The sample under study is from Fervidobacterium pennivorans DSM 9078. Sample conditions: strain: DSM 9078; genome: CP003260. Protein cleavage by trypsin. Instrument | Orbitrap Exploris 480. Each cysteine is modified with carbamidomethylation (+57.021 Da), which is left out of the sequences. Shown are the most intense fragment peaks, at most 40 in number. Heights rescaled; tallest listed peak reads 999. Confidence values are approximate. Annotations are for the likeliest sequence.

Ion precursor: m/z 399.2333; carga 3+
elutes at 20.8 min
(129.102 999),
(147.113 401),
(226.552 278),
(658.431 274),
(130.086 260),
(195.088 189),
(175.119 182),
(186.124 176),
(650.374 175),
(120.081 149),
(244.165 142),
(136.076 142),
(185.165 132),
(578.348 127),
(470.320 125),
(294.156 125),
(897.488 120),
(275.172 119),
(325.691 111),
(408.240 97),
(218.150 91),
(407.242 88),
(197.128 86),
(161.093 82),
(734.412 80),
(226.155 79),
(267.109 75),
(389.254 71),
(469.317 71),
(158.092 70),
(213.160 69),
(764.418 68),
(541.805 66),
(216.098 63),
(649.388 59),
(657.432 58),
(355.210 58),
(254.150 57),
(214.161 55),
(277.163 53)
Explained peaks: 147.113 y1+, 244.165 y2+, 734.412 y6+, 897.488 y7+, 541.805 y9++, 129.102 y1-H2O+, 130.086 y1-NH3+, 226.155 y2-H2O+, 120.081 immonium F, 136.076 immonium Y
Candidate: LGKYTFNKPK
Probability correct: 99%
Elemental formula: C57H90N14O14 | Calculated monoisotopic mass: 1194.6761 Da | Share of listed intensity explained: 43% | Bond coverage: 5 of 9 | From protein: Nucleoside-diphosphate-sugar pyrophosphorylase family protein (Ferpe_1864, H9UEH1) | Position in protein: 18-27 | Species: Fervidobacterium pennivorans | Observed mass: 1194.678 Da | Residues the ladder does not order: G2-K3, T5-K8
Apparently also in the isolation window: HGVLLGAK (2+, m/z 397.75): 195.088 b2+, 218.150 y2+, 275.172 y3+, 294.156 b3+, 407.242 b4+, 657.432 y7+